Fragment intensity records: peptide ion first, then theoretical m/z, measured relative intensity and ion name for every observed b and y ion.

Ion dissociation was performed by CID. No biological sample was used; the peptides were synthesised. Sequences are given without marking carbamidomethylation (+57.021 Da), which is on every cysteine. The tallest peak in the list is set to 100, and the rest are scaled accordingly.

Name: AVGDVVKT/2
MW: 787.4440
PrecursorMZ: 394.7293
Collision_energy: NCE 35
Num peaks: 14
120.066 4 y1
171.113 27 b2
228.134 2 b3
248.160 8 y2
335.200 6 b7^2+
343.161 5 b4
347.229 7 y3
359.211 4 y7^2+
442.230 7 b5
446.297 6 y4
541.298 14 b6
561.324 3 y5
618.346 100 y6
669.393 23 b7

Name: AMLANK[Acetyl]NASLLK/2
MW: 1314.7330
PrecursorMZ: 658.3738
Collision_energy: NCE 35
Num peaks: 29
203.085 9 b2
260.197 15 y2
316.169 21 b3
323.200 2 y6^2+
336.181 9 b6^2+
373.281 13 y3
387.206 21 b4
408.253 4 y7^2+
428.721 5 b8^2+
460.313 29 y4
465.274 7 y8^2+
472.237 16 b9^2+
501.249 23 b5
528.779 16 b10^2+
531.350 15 y5
557.335 100 y10^2+
585.321 10 b11^2+
622.855 20 y11^2+
645.393 39 y6
671.354 11 b6
785.397 5 b7
815.499 44 y7
856.435 9 b8
929.541 62 y8
943.467 6 b9
1000.579 51 y9
1056.551 14 b10
1113.663 18 y10
1169.635 37 b11

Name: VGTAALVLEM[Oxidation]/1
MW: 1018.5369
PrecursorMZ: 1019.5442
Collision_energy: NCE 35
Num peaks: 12
400.219 3 b5
408.180 7 y3
507.248 20 y4
513.303 28 b6
612.372 71 b7
620.332 15 y5
691.370 9 y6
725.456 56 b8
762.407 3 y7
854.498 100 b9
863.454 5 y8
920.476 3 y9

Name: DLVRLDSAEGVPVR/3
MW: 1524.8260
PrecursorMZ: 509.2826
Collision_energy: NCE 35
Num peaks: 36
175.119 15 y1
186.124 8 y3^2+
229.118 9 b2
235.658 1 y4^2+
242.648 4 b4^2+
264.169 4 y5^2+
274.187 6 y2
299.190 3 b5^2+
328.187 8 b3
356.703 6 b6^2+
364.208 4 y7^2+
371.240 93 y3
407.725 6 y8^2+
435.738 22 b8^2+
465.238 15 y9^2+
470.309 17 y4
484.288 11 b4
500.259 100 b9^2+
521.780 4 y10^2+
527.330 63 y5
528.770 36 b10^2+
578.304 92 b11^2+
597.372 8 b5
599.831 10 y11^2+
626.830 6 b12^2+
649.365 32 y12^2+
656.373 20 y6
676.364 6 b13^2+
712.399 8 b6
727.410 3 y7
799.431 6 b7
814.442 1 y8
870.468 14 b8
999.511 1 b9
1056.532 13 b10
1155.600 2 b11